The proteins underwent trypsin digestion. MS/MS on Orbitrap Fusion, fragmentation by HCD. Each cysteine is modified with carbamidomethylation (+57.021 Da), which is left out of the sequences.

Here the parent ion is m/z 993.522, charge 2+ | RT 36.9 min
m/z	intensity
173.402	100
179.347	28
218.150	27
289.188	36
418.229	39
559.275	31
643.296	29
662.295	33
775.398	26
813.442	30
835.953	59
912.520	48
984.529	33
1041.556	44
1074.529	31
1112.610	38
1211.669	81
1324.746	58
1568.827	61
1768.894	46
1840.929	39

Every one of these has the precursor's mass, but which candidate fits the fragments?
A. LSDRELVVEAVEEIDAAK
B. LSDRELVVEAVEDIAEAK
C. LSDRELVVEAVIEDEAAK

C, namely LSDRELVVEAVIEDEAAK. In terms of matched b and y ions, the counts are 11 for A, 12 for B and 15 for C.

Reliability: near certain
Fragment assignments: y2 +AK at 218.150, y3 +A at 289.188, y4 +E at 418.229, y6 +ED at 662.295, y7 +I at 775.398, y10 +EAV at 1074.529, y15^2 at 835.953, b7 at 813.442, b8 +V at 912.520, b9 +E at 1041.556, b10 +A at 1112.610, b11 +V at 1211.669, b12 +I at 1324.746, b14 +ED at 1568.827, b16 +EA at 1768.894, prec-H2O^2 at 984.529